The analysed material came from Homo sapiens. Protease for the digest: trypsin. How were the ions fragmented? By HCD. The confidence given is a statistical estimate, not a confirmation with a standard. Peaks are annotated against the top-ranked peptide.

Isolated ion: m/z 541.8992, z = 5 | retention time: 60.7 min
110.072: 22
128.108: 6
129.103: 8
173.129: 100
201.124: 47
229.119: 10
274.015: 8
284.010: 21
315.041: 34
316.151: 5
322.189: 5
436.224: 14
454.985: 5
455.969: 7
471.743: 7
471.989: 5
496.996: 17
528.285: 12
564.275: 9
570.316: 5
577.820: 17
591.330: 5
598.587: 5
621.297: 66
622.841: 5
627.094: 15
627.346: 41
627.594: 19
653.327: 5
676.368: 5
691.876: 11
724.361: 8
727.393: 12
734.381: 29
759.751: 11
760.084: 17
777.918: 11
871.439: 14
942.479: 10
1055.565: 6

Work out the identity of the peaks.
564.275: y6, 621.297: y7 +G, 734.381: y8 +L, 871.439: y9 +H, 436.224: y9²⁺, 942.479: y10 +A, 471.743: y10²⁺, 1055.565: y11 +L, 528.285: y11²⁺, 577.820: y12²⁺ +V, 691.876: y14²⁺ +EV, 727.393: y15²⁺ +A, 777.918: y16²⁺ +T, 759.751: y23³⁺, 201.124: b2 +TV, 316.151: b3 +D, 173.129: a2, 229.119: int. DL, 322.189: int. HLA, 110.072: immonium H, 760.084: y23³⁺+i

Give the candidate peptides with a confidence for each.
TVDLSSHLAKVTAEVVLAHLGGGSTSR, probability 0.99